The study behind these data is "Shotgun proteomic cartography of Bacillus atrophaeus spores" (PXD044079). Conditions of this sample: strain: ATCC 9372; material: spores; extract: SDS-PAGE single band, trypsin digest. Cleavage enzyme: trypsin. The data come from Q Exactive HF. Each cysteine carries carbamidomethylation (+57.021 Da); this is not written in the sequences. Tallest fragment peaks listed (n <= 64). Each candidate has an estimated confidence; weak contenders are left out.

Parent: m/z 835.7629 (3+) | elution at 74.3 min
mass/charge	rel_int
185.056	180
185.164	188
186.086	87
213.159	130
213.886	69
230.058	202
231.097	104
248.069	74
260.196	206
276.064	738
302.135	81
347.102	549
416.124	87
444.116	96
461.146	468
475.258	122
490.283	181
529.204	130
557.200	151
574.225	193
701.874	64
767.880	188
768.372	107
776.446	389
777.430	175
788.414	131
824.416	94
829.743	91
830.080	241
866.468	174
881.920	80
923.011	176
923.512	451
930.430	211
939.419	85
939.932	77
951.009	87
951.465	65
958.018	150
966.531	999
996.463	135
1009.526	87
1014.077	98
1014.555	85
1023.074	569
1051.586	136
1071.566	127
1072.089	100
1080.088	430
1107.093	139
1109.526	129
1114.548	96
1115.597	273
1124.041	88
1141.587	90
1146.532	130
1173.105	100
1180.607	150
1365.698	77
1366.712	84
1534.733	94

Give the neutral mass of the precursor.
2504.267 Da = 3 × (m/z − 1.00728).

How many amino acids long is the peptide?
Peptide length = 22 residues.

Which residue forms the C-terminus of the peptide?
K = lysine.

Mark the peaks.
966.531,y17^2
276.064,b2
1023.074,y18^2
347.102,b3
461.146,b4
923.512,y8
1080.088,y19^2
776.446,y7
1115.597,y20^2
830.080,parent-17^3
930.430,b8
260.196,y2
574.225,b5
490.283,y4
923.011,y16^2
866.468,y15^2
557.200,b5-17
958.018,y17-17^2
1180.607,y10
1107.093,y20-17^2
1051.586,y9
788.414,y14^2
1071.566,y19-17^2
231.097,int TE
1173.105,y21^2
1014.077,y18-18^2
444.116,b4-17
1114.548,b20-18^2
829.743,parent-18^3
186.086,int AN
1014.555,y18-17^2
1366.712,y12 iso1
1365.698,y12
248.069,a2

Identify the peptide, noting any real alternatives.
- CDANISLRPIGQEQFGTKTELK | 0.99

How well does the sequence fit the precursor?
Theoretical m/z = 835.7637, thus error = -1.0 ppm.

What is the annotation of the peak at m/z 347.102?
For m/z 347.102, the assignment is b3: the first 3 residues (CDA), charge 1+.

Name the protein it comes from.
Aspartyl/glutamyl-tRNA(Asn/Gln) amidotransferase subunit B (gatB, A0ABM5LTF7), residues 192 to 213.

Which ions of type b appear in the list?
b2, b3, b4, b5 and b8.